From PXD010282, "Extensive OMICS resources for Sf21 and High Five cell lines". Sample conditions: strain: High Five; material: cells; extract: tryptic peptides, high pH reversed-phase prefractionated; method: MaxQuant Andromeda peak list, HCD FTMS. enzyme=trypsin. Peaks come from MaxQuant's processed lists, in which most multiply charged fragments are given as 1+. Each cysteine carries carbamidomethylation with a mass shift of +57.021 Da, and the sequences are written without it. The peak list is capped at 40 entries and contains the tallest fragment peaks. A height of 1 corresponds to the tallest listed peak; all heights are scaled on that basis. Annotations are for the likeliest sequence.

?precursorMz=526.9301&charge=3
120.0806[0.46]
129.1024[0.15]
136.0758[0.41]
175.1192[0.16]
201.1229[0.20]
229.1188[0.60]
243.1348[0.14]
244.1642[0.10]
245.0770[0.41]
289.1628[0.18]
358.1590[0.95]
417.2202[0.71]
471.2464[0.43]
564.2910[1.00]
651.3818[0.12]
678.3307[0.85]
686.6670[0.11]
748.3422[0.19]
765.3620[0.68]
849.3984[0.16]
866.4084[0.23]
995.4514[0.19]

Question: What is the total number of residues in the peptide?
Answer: Peptide length = 13 residues.

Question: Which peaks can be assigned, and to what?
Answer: imm. F (120.0806); y1+ (175.1192); a2+ (201.1229); b2+ (229.1188); EL internal (243.1348); N[Deamidated]E internal (245.0770); y2+ (289.1628); b3+ (358.1590); y3+ (417.2202); b4+ (471.2464); y4+ (564.2910); y5+ (678.3307); y6-NH3+ (748.3422); y6+ (765.3620); y7-NH3+ (849.3984); y7+ (866.4084); y8+ (995.4514)

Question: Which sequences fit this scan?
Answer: {"LN[Deamidated]ELLETSNFQNR": "95%"}